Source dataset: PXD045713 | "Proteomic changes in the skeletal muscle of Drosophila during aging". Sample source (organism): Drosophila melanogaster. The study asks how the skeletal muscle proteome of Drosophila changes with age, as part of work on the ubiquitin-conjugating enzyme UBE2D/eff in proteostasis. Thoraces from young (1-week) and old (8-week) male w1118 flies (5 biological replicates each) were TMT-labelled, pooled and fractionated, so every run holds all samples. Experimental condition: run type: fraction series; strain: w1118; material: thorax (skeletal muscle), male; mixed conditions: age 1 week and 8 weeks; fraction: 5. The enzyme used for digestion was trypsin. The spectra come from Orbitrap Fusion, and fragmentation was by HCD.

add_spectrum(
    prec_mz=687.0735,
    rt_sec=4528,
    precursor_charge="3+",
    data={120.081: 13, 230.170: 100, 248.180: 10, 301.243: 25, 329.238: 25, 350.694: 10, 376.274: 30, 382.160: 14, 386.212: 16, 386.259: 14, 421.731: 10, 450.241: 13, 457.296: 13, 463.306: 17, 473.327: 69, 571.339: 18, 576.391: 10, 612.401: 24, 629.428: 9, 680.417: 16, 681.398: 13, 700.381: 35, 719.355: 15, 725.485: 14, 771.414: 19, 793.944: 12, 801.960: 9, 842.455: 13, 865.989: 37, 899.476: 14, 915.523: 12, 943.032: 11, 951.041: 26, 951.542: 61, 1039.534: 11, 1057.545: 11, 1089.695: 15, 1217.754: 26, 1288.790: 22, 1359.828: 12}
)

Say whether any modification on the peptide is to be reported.
Yes. Mods: a TMT 6/10/11-plex tag on the N-terminus and a TMT 6/10/11-plex tag on K16.

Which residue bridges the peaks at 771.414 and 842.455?
Peak-to-peak difference 71.041; matches alanine (A), residue mass 71.037.

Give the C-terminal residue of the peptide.
Lysine [K].

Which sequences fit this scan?
(+229.16)-VGANEAAGASFLIRPK(+229.16) [0.99]

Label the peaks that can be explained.
230.170 is cleaved tag | 473.327 is y2 | 865.989 is y15++ | 700.381 is b5 | 376.274 is y1 | 1217.754 is y9 | 329.238 is b1 | 301.243 is a1 | 612.401 is y3-NH3 | 1288.790 is y10 | 771.414 is b6 | 571.339 is b4 | 680.417 is y11++ | 1089.695 is y7 | 725.485 is y4-NH3 | 899.476 is b8 | 386.259 is b2 | 120.081 is imm(F) | 457.296 is b3 | 842.455 is b7 | 681.398 is precursor-NH3+++ | 1359.828 is y11 | 793.944 is b14++ | 1057.545 is b10 | 1039.534 is b10-H2O | 801.960 is y13++ | 629.428 is y3